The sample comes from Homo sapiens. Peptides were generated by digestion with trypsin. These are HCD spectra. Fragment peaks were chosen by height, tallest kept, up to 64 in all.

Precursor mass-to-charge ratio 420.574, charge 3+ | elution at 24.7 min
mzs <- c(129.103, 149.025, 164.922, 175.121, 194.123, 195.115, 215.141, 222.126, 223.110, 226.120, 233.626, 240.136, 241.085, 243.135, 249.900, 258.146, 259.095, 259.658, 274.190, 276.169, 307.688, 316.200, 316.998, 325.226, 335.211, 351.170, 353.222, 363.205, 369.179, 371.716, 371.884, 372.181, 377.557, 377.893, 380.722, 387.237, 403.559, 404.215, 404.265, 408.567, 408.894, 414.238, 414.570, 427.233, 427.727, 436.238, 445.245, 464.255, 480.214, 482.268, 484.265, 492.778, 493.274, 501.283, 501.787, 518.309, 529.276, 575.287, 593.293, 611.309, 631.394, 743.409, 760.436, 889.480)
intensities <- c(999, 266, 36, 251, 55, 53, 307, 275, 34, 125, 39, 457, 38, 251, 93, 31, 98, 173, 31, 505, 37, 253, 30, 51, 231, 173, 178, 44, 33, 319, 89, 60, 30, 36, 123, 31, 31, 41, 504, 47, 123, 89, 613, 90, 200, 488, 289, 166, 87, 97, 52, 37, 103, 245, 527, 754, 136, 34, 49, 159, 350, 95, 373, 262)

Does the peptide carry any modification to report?
Negative.

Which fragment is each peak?
* 175.121 = y1
* 194.123 = y3-NH3²⁺
* 215.141 = int. IE-CO
* 240.136 = b2-H2O
* 241.085 = int. EE-H2O
* 243.135 = int. IE
* 258.146 = b2
* 259.095 = int. EE
* 259.658 = y4²⁺
* 276.169 = y2
* 307.688 = y5-NH3²⁺
* 316.200 = y5²⁺
* 353.222 = b3-H2O
* 371.716 = y6-H2O²⁺
* 372.181 = int. IEE
* 377.557 = y9³⁺
* 377.893 = y9³⁺ iso1
* 380.722 = y6²⁺
* 387.237 = y3-NH3
* 404.265 = y3
* 414.570 = p-H2O³⁺
* 436.238 = y7-H2O²⁺
* 445.245 = y7²⁺
* 482.268 = b4-H2O
* 484.265 = b8-NH3²⁺
* 492.778 = b8²⁺
* 493.274 = y8-NH3²⁺
* 501.283 = y4-NH3
* 501.787 = y8²⁺
* 518.309 = y4
* 611.309 = b5-H2O
* 631.394 = y5
* 743.409 = y6-NH3
* 760.436 = y6
* 889.480 = y7

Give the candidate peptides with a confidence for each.
EKIEELNKTR
Reliability: 0.99